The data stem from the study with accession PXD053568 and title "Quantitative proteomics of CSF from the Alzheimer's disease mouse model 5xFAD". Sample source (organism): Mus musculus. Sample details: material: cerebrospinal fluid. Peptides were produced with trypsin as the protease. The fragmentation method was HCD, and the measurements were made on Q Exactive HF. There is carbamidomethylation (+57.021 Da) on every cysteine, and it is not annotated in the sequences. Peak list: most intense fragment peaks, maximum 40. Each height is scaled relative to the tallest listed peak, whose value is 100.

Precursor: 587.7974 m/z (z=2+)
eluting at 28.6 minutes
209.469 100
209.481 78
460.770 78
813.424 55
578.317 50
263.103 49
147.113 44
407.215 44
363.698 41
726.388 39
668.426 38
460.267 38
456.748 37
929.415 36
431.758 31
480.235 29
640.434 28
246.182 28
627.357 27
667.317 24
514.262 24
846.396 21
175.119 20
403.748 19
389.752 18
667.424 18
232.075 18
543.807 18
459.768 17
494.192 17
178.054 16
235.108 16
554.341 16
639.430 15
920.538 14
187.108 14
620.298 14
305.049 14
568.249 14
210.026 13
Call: FDVSHGSAQVK (0.99)
Mods: none; Formula: C51H79N15O17; Calculated monoisotopic mass: 1173.5778 Da; Precursor mass error: +2.1 ppm; Share of listed intensity explained: 35%; Bond coverage: 6 of 10; Peptide ends: one end was not made by the enzyme; Residues the ladder does not order: H5-Q9
Labelled peaks: y1 = 147.113, a2 = 235.108, y2 = 246.182, b2 = 263.103, y7^2 = 363.698, y8^2 = 407.215, y9^2 = 456.748, y10^2 = 514.262, b5-18 = 568.249, y7 = 726.388, y8 = 813.424, b9 = 929.415